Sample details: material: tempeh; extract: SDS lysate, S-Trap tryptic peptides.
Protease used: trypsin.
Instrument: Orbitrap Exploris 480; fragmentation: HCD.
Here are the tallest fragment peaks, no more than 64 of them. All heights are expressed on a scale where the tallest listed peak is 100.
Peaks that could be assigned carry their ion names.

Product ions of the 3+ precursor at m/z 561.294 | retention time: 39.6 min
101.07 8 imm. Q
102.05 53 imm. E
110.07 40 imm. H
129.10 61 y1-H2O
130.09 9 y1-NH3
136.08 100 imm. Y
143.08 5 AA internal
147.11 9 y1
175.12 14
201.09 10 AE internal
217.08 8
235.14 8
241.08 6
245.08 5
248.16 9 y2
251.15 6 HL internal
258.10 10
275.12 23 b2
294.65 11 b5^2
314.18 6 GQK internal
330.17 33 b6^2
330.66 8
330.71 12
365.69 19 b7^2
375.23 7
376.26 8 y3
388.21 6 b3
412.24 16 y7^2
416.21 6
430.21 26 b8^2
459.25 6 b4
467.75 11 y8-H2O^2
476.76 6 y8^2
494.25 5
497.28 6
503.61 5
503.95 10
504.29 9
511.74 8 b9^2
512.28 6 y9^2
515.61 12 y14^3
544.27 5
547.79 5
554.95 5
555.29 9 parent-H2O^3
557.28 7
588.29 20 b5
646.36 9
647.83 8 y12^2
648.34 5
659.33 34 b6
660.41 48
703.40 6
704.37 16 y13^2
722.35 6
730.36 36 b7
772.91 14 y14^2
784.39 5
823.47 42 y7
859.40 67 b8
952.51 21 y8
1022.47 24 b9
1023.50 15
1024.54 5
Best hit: HHLAEAAEYVGQKTK
Est. probability: 0.99
PTMs: none
Formula: C74H116N22O23
Theoretical neutral mass: 1680.8584 Da
Share of listed intensity explained: 77%
Bonds covered: 12 of 14
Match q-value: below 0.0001